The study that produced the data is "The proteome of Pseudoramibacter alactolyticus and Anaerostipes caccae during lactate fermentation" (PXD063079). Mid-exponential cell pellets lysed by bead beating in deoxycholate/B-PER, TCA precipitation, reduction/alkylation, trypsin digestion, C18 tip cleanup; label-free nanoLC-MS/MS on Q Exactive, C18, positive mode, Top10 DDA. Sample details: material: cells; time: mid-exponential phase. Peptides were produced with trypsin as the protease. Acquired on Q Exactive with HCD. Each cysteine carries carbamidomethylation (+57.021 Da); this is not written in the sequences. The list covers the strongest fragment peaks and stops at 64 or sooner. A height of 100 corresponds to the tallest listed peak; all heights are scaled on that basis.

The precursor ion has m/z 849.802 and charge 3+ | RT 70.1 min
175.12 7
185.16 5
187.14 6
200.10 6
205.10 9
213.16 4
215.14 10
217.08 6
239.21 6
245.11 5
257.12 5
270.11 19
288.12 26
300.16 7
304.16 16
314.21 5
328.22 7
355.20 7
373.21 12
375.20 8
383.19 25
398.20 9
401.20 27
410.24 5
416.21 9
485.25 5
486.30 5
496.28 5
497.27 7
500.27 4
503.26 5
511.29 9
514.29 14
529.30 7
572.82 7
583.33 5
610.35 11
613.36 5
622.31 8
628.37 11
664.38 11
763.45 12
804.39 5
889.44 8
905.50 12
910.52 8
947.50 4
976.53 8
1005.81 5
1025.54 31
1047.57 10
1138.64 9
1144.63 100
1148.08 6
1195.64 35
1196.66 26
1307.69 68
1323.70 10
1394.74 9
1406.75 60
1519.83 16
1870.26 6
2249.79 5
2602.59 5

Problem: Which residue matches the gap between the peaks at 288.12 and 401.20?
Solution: Subtraction gives 113.08, which matches the residue mass of leucine or isoleucine (L/I) (113.08).

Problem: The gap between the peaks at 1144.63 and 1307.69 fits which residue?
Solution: The two peaks differ by 163.06; this matches tyrosine (Y), residue mass 163.06.

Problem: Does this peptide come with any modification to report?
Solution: No, there is none to report.

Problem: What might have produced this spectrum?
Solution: {"ADTLIVGGTSLIVYPAAGLIHYFR": 0.99}

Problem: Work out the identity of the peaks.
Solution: 175.12 y(1); 185.16 IV-CO internal; 187.14 TL-CO internal; 200.10 AAG internal; 213.16 IV internal; 215.14 TL internal; 217.08 DT internal; 270.11 b(3)-H2O; 288.12 b(3); 314.21 SLI internal; 328.22 TLI internal; 373.21 a(4); 383.19 b(4)-H2O; 401.20 b(4); 410.24 PAAGL internal; 485.25 y(3); 496.28 b(5)-H2O; 514.29 b(5); 572.82 y(10)^2+; 613.36 b(6); 622.31 y(4); 905.50 y(7); 976.53 y(8); 1047.57 y(9); 1144.63 y(10); 1307.69 y(11); 1406.75 y(12); 1519.83 y(13)

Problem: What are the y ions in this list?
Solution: y1, y3, y4, y7, y8, y9, y10, y11, y12 and y13.

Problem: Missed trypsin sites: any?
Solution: None.

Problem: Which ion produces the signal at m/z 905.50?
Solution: The m/z 905.50 peak is y(7), meaning the last 7 residues (GLIHYFR), charge 1+.

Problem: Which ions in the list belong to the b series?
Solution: b3, b4, b5 and b6.